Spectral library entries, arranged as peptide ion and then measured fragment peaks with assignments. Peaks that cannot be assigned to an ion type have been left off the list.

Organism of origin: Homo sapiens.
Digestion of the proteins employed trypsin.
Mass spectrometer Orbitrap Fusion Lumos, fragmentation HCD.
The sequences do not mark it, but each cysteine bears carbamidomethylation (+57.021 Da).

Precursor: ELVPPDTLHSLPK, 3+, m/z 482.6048
129.10	9	y1-H2O
147.11	10	y1
215.14	37	a2
225.12	8	b2-H2O
226.15	9	y2-H2O
243.13	27	b2
244.17	40	y2
294.18	8	internal-VPP
368.87	35	y10 3+
444.28	5	y4
504.28	41	y9 2+
543.80	5	y10-H2O 2+
552.81	100	y10 2+
581.34	4	y5
661.33	4	internal-PPDTLH
777.46	10	y7-H2O
795.47	5	y7
910.50	6	y8
1007.55	27	y9
Est. probability: 99%

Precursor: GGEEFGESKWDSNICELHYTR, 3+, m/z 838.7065
115.05	13	b2
133.04	8	Imm-C(cam)
175.12	17	y1
187.07	11	internal-GE
216.13	11	internal-SK
241.08	8	internal-EE-H2O
244.09	33	b3
259.09	15	internal-EE
276.17	14	y2
288.65	14	y4 2+
345.14	6	a4
355.12	10	b4-H2O
373.13	26	b4
439.23	33	y3
489.73	16	y7 2+
492.21	9	a5
520.20	9	b5
546.27	8	y8 2+
576.29	47	y4
646.81	9	y10 2+
689.37	34	y5
704.32	6	y11 2+
757.68	10	y18 3+
797.36	12	y12 2+
818.42	35	y6
832.70	11	precursor-H2O 3+
833.04	23	precursor-H2O 3+ isotope
861.41	12	y13 2+
904.92	29	y14 2+
960.44	6	y7-H2O
969.44	7	y15 2+
978.45	100	y7
988.95	6	y16-H2O 2+
989.44	17	y16-NH3 2+
997.95	55	y16 2+
1062.98	8	y17-NH3 2+
1071.49	41	y17 2+
1091.53	17	y8
1107.47	6	b10
1127.50	8	y18-NH3 2+
1136.01	12	y18 2+
1205.57	8	y9
1222.50	10	b11
1292.60	17	y10
1309.53	6	b12
1407.63	18	y11
1423.58	14	b13
1593.71	18	y12
Est. probability: 99%

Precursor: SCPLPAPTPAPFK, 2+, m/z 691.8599
129.10	14	y1-H2O
147.11	9	y1
220.07	9	a2
248.07	41	b2
345.12	8	b3
458.21	8	b4
463.26	22	y9 2+
559.32	16	y5
757.42	26	y7
925.51	100	y9
1135.65	51	y11
Est. probability: 99%